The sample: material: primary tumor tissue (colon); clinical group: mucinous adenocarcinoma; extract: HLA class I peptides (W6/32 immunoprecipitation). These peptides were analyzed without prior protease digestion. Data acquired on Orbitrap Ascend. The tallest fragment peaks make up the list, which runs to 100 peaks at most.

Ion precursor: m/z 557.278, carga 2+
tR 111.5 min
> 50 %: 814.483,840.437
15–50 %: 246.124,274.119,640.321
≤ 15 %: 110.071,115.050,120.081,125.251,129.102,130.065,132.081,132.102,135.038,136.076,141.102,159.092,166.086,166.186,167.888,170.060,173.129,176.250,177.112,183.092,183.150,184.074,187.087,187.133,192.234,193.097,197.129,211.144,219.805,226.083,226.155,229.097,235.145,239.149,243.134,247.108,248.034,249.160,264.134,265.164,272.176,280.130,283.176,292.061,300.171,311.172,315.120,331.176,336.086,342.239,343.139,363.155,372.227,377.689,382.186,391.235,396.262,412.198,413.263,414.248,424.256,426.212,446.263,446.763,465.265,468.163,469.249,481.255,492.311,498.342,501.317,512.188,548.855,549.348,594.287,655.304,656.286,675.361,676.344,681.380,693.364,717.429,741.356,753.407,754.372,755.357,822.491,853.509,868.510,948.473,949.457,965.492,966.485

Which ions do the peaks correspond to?
y1 (166.086) | y2 (280.130) | y5 (640.321) | y6 (753.407) | y7 (840.437) | b2 (274.119) | b8 (948.473) | b3-H2O (343.139) | a2 (246.124) | internal-SIGR (414.248) | imm(F) (120.081) | imm(W) (159.092)

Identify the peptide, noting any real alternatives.
SWSIGRFNF
How sure: near certain, 98%

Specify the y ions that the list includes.
y1, y2, y5, y6 and y7.